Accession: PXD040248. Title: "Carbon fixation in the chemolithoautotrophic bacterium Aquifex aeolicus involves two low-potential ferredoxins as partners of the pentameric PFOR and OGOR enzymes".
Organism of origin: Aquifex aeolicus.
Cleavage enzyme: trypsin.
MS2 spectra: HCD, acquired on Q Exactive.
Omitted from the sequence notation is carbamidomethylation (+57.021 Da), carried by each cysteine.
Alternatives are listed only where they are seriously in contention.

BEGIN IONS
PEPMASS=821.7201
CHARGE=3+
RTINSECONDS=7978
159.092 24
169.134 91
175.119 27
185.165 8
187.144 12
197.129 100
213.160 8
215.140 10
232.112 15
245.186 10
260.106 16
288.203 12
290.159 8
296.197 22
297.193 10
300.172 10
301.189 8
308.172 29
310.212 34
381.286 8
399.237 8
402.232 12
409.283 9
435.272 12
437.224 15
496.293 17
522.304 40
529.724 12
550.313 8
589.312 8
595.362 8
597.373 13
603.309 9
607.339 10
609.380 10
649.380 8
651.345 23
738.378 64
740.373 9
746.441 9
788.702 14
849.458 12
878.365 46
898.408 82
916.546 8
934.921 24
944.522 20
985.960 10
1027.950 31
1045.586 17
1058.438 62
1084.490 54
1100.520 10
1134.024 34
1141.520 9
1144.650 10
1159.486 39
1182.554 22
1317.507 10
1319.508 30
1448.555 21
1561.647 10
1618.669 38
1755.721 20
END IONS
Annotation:
Imm-W	159.092
a2	169.134
y1	175.119
int. VL-28	185.165
b2	197.129
int. VL	213.160
y2	288.203
b3	296.197
int. LW	300.172
int. IHG	308.172
int. PVL	310.212
a4	381.286
int. VLW	399.237
b4	409.283
y3	435.272
int. PVLW	496.293
y4	522.304
y8^2	529.724
int. LWIH	550.313
b5	595.362
int. PVLWI	609.380
y5	651.345
y6	738.378
y19^3	788.702
y14^2	878.365
y7	898.408
y16^2	1027.950
y8	1058.438
y17^2	1084.490
y18^2	1134.024
b10	1144.650
y9	1159.486
y19^2	1182.554
y10	1319.508
y11	1448.555
y12	1561.647
y13	1618.669
y14	1755.721
Rank 1: VPVLWIHGLECTCCSESFIR - 90%
Elemental formula: C108H167N29O31S3 | Calculated mass: 2462.1545 Da | Precursor mass error: -6.5 ppm | Share of listed intensity explained: 78% | Order taken from the database: none